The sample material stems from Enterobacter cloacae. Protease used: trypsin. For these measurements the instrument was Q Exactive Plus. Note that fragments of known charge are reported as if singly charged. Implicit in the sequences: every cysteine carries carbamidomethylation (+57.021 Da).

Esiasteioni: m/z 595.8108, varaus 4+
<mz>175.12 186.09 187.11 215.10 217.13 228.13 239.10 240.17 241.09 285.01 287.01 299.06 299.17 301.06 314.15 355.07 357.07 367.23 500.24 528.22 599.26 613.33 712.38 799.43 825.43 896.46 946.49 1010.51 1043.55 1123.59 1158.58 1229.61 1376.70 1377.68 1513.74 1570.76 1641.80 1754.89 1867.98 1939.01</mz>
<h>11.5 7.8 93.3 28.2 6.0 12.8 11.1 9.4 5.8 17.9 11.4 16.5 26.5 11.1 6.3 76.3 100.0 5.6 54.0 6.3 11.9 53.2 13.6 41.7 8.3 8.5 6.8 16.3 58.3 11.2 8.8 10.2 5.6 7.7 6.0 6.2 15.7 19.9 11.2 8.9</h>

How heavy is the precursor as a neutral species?
The value is 2379.214 Da, the product of (m/z − 1.00728) and 4.

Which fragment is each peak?
175.12 = y1 +R; 500.24 = y4 +GMH; 613.33 = y5 +L; 799.43 = y7 +SV; 946.49 = y8 +F; 1043.55 = y9 +P; 1158.58 = y10 +D; 1229.61 = y11 +A; 1513.74 = y13 +HF; 1570.76 = y14 +G; 1641.80 = y15 +A; 1754.89 = y16 +I; 1867.98 = y17 +L; 1939.01 = y18 +A; 215.10 = b2 +DV; 187.11 = a2; 186.09 = internal NA; 228.13 = internal IN; 299.17 = internal INA

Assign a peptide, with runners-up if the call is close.
* DVINALIAGHFADPFSVLGMHR - 99%

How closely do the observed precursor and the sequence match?
The calculated value is m/z 595.8112, and the resulting error is -0.7 ppm.

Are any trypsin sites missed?
Zero.